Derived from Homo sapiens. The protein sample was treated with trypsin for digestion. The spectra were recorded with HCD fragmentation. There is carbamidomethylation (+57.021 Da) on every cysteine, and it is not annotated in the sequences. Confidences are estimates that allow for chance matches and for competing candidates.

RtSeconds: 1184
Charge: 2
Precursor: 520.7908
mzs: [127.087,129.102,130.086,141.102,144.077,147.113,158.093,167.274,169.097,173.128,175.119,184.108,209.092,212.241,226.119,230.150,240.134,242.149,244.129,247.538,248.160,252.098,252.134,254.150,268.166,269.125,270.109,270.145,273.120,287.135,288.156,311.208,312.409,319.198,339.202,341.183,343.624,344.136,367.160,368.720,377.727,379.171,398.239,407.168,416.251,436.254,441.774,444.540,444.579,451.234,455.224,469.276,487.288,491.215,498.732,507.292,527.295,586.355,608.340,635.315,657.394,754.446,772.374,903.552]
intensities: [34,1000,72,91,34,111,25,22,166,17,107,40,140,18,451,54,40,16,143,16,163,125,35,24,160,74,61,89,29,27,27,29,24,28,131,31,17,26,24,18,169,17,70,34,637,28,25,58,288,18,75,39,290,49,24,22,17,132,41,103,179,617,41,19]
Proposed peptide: (carb)-DKPAVAPATK (confidence 99%)
Mods: carbamylation on the N-terminus
Bonds covered: 9 of 9
Taxon: Homo sapiens
Stretches of unproven order: none
Interpreted peaks: 129.102: y_1-H2O; 130.086: y_1-NH3; 141.102: internal PA-CO; 147.113: y_1; 169.097: internal PA; 230.150: y_2-H2O; 240.134: internal APA; 242.149: internal AVA; 248.160: y_2; 252.134: internal PAT-H2O; 268.166: internal PAV; 269.125: b_2-H2O; 270.109: b_2-NH3; 270.145: internal PAT; 287.135: b_2; 319.198: y_3; 339.202: internal PAVA; 341.183: internal APAT; 367.160: b_3-NH3; 368.720: y_8-H2O 2+; 377.727: y_8 2+; 398.239: y_4-H2O; 416.251: y_4; 436.254: internal PAVAP; 441.774: y_9 2+; 455.224: b_4; 469.276: y_5-H2O; 487.288: y_5; 507.292: internal PAVAPA; 586.355: y_6; 657.394: y_7; 754.446: y_8